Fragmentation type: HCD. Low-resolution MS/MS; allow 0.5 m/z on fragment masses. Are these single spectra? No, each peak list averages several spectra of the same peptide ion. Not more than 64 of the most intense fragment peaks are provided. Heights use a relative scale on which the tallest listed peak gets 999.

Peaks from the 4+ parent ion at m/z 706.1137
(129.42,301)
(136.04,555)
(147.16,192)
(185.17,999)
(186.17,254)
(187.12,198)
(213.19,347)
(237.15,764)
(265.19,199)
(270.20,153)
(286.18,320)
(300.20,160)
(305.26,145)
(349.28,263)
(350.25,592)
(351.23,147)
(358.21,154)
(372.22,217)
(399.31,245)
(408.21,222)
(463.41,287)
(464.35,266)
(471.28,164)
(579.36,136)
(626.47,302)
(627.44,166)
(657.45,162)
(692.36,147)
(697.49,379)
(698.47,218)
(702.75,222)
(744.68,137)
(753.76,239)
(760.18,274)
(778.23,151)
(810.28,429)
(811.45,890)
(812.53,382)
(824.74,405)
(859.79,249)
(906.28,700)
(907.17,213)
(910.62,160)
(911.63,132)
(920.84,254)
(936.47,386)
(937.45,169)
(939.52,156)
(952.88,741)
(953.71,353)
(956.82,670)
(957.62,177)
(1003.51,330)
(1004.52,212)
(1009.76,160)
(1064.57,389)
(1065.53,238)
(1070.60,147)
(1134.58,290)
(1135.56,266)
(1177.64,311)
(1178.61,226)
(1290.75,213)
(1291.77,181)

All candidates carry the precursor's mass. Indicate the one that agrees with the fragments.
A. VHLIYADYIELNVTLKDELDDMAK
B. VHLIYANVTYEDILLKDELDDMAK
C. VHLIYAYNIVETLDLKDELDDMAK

Choice B, VHLIYANVTYEDILLKDELDDMAK. Count of matched b and y ions: 16 for A, 21 for B and 16 for C.

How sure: confident
Peak assignments:
b7 811.45
b2 237.15
y15²⁺ 906.28
y16²⁺ 956.82
b3 350.25
imm Y 136.04
y14²⁺ 824.74
y9 1064.57
y8 936.47
b7 13C 812.53
b6 697.49
y10 1177.64
b5 626.47
b4 463.41
y13²⁺ 760.18
y3 349.28
y10 13C 1178.61
y12²⁺ 702.75
b6 13C 698.47
y11 1290.75
y1 147.16
y11 13C 1291.77
y8 13C 937.45
b8 910.62
y6 692.36
b3 13C 351.23
y5 579.36